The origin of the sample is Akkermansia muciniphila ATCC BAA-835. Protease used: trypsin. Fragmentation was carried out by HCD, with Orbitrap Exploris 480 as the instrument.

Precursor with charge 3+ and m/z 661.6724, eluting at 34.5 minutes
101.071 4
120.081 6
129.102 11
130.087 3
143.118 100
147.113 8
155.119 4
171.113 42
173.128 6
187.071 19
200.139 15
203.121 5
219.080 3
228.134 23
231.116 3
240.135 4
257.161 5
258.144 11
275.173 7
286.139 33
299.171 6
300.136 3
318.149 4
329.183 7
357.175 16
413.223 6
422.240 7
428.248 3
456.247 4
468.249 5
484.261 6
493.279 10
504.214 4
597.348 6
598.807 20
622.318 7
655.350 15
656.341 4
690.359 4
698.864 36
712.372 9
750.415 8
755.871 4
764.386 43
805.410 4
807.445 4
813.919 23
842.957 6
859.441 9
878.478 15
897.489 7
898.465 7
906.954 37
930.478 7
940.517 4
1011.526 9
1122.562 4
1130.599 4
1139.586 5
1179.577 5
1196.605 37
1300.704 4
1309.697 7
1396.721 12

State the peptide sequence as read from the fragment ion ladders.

The neutral mass calculated from the precursor m/z 661.6724 and charge 3+ is 1981.995 Da.

y ions: C-terminus first, starting mass water plus a proton (19.018):
y1 147.113: +128.095 = K
y2 275.173: +128.060 = Q
y3 422.240: +147.067 = F
y4 493.279: +71.039 = A
y5 622.318: +129.039 = E
y6 750.415: +128.097 = K
y7 897.489: +147.074 = F
y8 1011.526: +114.037 = N
y9 1139.586: +128.060 = Q
y10 1196.605: +57.019 = G
y11 1309.697: +113.092 = L/I
y12 1396.721: +87.024 = S
Going from the last y ion to the whole peptide (MH+): 586.28 = a gap that this step does not resolve

b series, read from the N-terminus, beginning at a proton (1.007):
b2 171.113: +170.106 = a gap that fits A + V, or G + L/I (order open)
b3 228.134: +57.021 = G
b4 357.175: +129.041 = E
b5 456.247: +99.072 = V

From b 456.247, y 1396.721 and the neutral mass: 131.04 = M

The steps fix {170.106}GEVMSLGQNFKEAFQK, where a mass stands for residues that they leave open. Mass does not tell L from I, so L stands for either.

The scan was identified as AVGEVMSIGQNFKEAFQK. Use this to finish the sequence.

170.106 = AV (calculated 170.106)
The whole peptide comes to 1981.993 Da, against 1981.995 measured.

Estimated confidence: 99%
Peak labels: 143.118 is a2, 764.386 is y13^2, 171.113 is b2, 906.954 is y16^2, 1196.605 is y10, 698.864 is y12^2, 286.139 is internal-VGE, 228.134 is b3, 813.919 is y14^2, 598.807 is y10^2, 187.071 is internal-GE, 357.175 is b4, 655.350 is y11^2, 200.139 is a3, 1396.721 is y12, 129.102 is y1-18, 258.144 is y2-17, 493.279 is y4, 1011.526 is y8, 147.113 is y1, 750.415 is y6, 1309.697 is y11, 275.173 is y2, 622.318 is y5, 897.489 is y7, 329.183 is a4, 422.240 is y3, 120.081 is immonium F, 203.121 is internal-VM-28, 257.161 is y2-18, 1139.586 is y9, 1179.577 is y10-17, 1122.562 is y9-17, 318.149 is internal-VMS, 755.871 is y13-17^2, 101.071 is immonium Q, 456.247 is b5, 690.359 is y12-17^2, 805.410 is y14-17^2, 428.248 is a5, 130.087 is y1-17, 231.116 is internal-VM, 300.136 is internal-VMS-18, 219.080 is internal-MS
Probable co-eluting peptide: NLAAGQKGLSIAFDLATHR [z=3] - 299.171 is b3, 413.223 is y3, 484.261 is y4, 597.348 is y5, 712.372 is y6, 859.441 is y7, 930.478 is y8, 940.517 is b10, 1130.599 is y10, 1300.704 is y12